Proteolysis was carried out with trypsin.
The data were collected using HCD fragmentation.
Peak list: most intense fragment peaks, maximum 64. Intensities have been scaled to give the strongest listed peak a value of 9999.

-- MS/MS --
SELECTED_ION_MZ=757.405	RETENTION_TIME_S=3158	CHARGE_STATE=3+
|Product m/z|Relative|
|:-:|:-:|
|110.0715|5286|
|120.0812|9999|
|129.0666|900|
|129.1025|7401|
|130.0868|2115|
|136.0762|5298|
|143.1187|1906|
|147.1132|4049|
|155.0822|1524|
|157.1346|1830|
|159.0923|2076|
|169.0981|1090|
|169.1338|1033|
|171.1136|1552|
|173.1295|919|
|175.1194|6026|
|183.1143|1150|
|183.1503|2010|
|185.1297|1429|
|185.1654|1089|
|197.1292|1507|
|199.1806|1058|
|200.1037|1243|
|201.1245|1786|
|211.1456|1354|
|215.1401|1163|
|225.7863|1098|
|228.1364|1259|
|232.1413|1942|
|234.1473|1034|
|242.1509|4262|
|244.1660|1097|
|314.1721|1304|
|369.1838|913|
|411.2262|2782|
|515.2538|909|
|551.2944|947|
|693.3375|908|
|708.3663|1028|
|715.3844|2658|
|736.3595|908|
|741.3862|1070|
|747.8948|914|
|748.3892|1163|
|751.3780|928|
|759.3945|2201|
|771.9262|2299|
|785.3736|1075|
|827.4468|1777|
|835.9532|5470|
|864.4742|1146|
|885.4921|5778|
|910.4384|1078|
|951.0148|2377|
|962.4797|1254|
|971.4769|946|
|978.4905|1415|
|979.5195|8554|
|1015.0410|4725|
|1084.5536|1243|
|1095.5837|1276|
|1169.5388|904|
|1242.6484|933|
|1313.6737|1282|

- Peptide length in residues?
  Length: 21 residues.

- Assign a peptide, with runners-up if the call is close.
  1. AGIAGMVQLNTLGYPLRPNER | high

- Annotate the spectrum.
  175.1194  y1
515.2538  y4
551.2944  y9++
715.3844  y12++
771.9262  y13++
835.9532  y14++
885.4921  y15++
951.0148  y16++
979.5195  y17++
1015.0410  y18++
129.0666  b2
242.1509  b3
864.4742  y7-NH3
1084.5536  y9-NH3
827.4468  y14-NH3++
136.0762  Y immonium

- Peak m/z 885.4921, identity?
  m/z 885.4921 is labelled y15++, which refers to the last 15 residues (VQLNTLGYPLRPNER), charge 2+.